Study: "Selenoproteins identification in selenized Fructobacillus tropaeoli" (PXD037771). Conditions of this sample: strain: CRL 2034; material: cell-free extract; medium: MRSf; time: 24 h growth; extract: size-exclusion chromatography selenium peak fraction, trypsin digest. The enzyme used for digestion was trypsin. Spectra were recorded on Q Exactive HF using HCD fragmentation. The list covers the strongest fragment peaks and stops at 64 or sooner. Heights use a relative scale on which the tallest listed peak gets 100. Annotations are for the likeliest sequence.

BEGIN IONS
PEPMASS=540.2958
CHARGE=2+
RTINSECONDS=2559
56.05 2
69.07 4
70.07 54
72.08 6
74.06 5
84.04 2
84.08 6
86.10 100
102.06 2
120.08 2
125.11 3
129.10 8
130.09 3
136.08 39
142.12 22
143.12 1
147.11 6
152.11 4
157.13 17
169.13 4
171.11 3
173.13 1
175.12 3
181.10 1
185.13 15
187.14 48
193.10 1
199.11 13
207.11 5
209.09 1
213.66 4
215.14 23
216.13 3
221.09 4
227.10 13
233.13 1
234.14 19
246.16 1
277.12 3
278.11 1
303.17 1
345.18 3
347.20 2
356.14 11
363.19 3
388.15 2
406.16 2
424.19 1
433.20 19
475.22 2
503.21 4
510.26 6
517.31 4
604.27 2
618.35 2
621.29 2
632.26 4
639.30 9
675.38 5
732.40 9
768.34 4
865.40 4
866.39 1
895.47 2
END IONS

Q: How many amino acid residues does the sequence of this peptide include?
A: Peptide length = 11 residues.

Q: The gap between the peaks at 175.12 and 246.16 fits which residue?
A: Measured gap 71.04 versus residue mass 71.04: a match to alanine (A).

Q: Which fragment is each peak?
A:
mz,ion
175.12,y1
246.16,y2
347.20,y3
517.31,y5
618.35,y6
675.38,y7
732.40,y8
895.47,y9
185.13,b2
157.13,a2
278.11,int. YGG
74.06,immonium T
86.10,immonium L/I
136.08,immonium Y

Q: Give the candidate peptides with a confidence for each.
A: IAYGGTGLTAR, high

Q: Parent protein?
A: Lysophospholipase L1 or related esterase. Includes spore coat protein LipC/YcsK (TesA) (R53137_KAKDMLNK_00198, A0ABN9YMK5), residues 172 to 182 (other genes whose proteins hold it: 1).

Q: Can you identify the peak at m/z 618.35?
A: At m/z 618.35 the ion is y6, which denotes the last 6 residues (TGLTAR), charge 1+.